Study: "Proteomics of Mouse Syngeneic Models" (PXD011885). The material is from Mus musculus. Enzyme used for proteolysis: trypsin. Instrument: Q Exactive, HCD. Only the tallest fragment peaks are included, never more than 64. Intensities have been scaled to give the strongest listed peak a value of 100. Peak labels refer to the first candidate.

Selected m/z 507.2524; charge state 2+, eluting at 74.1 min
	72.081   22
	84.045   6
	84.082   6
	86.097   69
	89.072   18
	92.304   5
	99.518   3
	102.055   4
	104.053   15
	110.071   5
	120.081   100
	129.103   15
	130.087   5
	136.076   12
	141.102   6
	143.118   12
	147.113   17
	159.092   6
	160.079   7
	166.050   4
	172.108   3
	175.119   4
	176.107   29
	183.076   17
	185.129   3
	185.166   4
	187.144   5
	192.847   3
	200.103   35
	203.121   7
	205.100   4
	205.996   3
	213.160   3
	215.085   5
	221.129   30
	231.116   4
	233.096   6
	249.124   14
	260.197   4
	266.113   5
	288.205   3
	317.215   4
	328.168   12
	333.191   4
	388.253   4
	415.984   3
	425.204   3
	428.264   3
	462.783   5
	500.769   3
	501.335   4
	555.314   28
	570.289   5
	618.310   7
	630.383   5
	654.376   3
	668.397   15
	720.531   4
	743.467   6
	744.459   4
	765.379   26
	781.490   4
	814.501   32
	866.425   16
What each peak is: 147.113 y(1) +K | 260.197 y(2) +I | 618.310 y(5) +NDE | 765.379 y(6) +F | 866.425 y(7) +T | 249.124 b(2) +FT | 129.103 y(1)-18 | 130.087 y(1)-17 | 425.204 y(7)-17^2 | 231.116 b(2)-18 | 221.129 a(2) | 84.045 E-18 immonium | 84.082 K-17 immonium | 86.097 L/I immonium | 102.055 E immonium | 120.081 F immonium
Best match: FTFNDEIK
Posterior probability: 99%
Mods: none | Chemical formula: C47H68N10O15 | Error: +3.6 ppm | Matched intensity: 45% | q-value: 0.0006 | Protein match: Mixed lineage kinase domain-like protein (Mlkl, Q9D2Y4) | Measured neutral mass: 1012.490 Da | Residues the ladder does not order: N4-E6